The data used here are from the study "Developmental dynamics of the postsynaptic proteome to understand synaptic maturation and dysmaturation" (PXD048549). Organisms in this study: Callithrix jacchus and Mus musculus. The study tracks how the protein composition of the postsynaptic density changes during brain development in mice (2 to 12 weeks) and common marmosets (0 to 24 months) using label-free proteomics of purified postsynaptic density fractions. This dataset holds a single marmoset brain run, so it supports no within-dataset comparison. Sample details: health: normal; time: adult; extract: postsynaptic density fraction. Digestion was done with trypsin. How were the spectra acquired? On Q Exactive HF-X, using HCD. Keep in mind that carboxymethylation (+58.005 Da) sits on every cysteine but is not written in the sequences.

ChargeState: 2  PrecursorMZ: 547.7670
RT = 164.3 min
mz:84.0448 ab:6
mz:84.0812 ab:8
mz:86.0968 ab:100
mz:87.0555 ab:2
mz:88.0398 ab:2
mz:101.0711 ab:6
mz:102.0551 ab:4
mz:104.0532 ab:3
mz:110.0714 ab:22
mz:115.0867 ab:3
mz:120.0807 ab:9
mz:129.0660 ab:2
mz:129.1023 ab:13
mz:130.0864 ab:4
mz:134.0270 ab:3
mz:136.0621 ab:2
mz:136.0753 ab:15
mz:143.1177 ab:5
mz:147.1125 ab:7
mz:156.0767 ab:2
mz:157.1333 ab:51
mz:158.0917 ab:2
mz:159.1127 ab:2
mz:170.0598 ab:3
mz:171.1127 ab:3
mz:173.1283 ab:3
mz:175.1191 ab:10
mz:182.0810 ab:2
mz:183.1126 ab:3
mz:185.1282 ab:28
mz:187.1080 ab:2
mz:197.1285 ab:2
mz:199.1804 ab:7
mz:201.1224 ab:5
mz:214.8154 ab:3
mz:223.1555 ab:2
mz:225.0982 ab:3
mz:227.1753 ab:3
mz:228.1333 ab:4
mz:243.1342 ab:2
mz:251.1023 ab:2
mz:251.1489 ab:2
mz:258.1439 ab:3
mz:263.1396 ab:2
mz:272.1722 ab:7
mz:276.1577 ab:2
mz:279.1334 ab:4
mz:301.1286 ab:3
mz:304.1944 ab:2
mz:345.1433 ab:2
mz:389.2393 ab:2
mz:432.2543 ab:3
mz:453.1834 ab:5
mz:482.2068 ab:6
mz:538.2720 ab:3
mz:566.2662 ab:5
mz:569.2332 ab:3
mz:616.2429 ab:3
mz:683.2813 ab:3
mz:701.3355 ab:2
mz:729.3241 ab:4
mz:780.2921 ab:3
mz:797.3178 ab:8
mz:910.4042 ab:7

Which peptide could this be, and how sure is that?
{"ALLNNSHYY": "very high, 99%"}

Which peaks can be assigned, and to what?
L/I immonium 86.0968
N immonium 87.0555
H immonium 110.0714
Y immonium 136.0753
a(2) 157.1333
y(1) 182.0810
b(2) 185.1282
internal LL-CO 199.1804
internal SH 225.0982
internal LL 227.1753
internal LN 228.1333
internal HY 301.1286
y(2) 345.1433
internal NNSH 453.1834
y(3) 482.2068
y(4) 569.2332
y(5) 683.2813
y(6)-NH3 780.2921
y(6) 797.3178
y(7) 910.4042

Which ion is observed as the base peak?
m/z 86.0968 corresponds to L/I immonium, i.e. the immonium ion of leucine or isoleucine.

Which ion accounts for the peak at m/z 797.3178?
The ion at m/z 797.3178 is y(6), corresponding to the last 6 residues (NNSHYY), charge 1+.

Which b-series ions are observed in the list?
b2.